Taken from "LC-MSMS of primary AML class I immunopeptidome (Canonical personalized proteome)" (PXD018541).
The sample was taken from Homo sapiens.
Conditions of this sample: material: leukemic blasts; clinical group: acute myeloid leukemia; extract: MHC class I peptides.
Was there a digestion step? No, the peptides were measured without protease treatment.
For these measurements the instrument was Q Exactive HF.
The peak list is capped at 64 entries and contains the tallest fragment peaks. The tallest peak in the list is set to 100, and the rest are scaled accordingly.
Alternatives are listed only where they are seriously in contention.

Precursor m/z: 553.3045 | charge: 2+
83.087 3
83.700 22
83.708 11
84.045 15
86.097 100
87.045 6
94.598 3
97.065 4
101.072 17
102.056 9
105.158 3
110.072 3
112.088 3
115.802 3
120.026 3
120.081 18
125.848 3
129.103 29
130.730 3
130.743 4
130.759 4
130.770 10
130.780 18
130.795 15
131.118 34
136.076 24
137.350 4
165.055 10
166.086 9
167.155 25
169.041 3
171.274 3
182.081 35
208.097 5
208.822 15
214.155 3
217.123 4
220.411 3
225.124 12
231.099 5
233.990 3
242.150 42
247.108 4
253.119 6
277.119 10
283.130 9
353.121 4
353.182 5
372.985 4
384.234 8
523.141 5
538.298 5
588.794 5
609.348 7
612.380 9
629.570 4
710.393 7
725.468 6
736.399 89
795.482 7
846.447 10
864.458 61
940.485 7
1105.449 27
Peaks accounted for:
86.097  imm L/I
736.399  y(6)
864.458  y(7)
242.150  b(2)
182.081  y(1)
136.076  imm Y
101.072  imm Q
84.045  imm Q-17
225.124  b(2)-17
846.447  y(7)-18
283.130  y(2)
710.393  b(6)
353.182  b(3)-17
112.088  imm R-17
214.155  a(2)
Sequence: LQQPRSLTY
How sure: confident, 99%
Mods: none; Theoretical neutral mass: 1104.5928 Da; Precursor error: +1.5 ppm; Matched intensity: 51%; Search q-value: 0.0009; Protein match: Trifunctional purine biosynthetic protein adenosine-3 (GART, P22102); Residues whose order the peaks leave open: L1-Q2, P4-S6